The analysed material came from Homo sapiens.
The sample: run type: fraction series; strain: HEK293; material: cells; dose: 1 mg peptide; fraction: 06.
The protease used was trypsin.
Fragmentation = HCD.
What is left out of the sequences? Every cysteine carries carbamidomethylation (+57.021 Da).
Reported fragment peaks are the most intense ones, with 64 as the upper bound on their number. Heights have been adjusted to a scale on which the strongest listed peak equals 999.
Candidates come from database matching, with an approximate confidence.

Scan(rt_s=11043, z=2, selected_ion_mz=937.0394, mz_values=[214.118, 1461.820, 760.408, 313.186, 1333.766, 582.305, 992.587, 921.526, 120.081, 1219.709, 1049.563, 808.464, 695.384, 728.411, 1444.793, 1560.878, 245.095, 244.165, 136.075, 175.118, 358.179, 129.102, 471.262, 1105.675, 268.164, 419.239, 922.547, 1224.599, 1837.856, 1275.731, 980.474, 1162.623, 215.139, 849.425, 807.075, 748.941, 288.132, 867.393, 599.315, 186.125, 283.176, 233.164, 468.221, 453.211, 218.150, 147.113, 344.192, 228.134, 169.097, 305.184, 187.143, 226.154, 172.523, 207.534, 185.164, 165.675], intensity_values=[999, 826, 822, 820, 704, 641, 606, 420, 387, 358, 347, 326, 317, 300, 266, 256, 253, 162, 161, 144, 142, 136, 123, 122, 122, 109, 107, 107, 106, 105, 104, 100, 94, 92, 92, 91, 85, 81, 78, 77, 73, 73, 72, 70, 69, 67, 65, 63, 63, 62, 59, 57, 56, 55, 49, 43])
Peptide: VNVVQNNLALLIYLMR 99%
Error: -0.7 ppm | Backbone bonds with an ion: 12 of 15 | Protein match: Transcription initiation factor TFIID subunit 6 (TAF6, P49848) | Protein positions: 269-284 | Taxon: Homo sapiens | Order taken from the database: V1-N2, A9-L10, L14-M15
Peak assignments:
- 175.118: y1+
- 419.239: y3+
- 582.305: y4+
- 695.384: y5+
- 808.464: y6+
- 992.587: y8+
- 1105.675: y9+
- 1219.709: y10+
- 1333.766: y11+
- 1461.820: y12+
- 1560.878: y13+
- 214.118: b2+
- 313.186: b3+
- 1444.793: y12-NH3+
- 186.125: a2+
- 228.134: int(VQ)
- 136.075: Y immonium